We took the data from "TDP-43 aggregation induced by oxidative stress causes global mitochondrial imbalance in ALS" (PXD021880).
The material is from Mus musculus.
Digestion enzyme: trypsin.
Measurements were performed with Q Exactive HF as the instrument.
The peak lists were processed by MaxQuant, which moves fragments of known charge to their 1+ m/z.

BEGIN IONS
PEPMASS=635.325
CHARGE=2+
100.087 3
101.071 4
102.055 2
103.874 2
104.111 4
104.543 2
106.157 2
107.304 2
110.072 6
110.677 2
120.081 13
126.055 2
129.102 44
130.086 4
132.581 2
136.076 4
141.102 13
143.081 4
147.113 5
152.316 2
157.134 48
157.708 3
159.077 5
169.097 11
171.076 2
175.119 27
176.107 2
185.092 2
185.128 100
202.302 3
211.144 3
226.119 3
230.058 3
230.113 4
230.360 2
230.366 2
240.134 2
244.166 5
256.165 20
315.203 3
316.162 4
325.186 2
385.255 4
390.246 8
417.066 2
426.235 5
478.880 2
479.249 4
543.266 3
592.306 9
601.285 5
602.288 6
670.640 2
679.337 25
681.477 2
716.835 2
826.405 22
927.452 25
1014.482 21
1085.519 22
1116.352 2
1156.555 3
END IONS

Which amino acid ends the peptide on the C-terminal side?
R, that is, arginine.

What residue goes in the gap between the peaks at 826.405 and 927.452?
It works out to 101.047, which fits threonine (T) (residue mass 101.048).

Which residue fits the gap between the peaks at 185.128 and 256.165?
It works out to 71.037, which fits alanine (A) (residue mass 71.037).

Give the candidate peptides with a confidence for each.
IAASTFSSDSKR (confident, 99%)

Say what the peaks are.
120.081  Imm-F
143.081  internal AA
157.134  a2+
159.077  internal AS
175.119  y1+
185.128  b2+
230.113  internal AAS
256.165  b3+
325.186  b4-H2O+
390.246  y3+
426.235  b5-H2O+
543.266  y10++
592.306  y5+
679.337  y6+
826.405  y7+
927.452  y8+
1014.482  y9+
1085.519  y10+
1156.555  y11+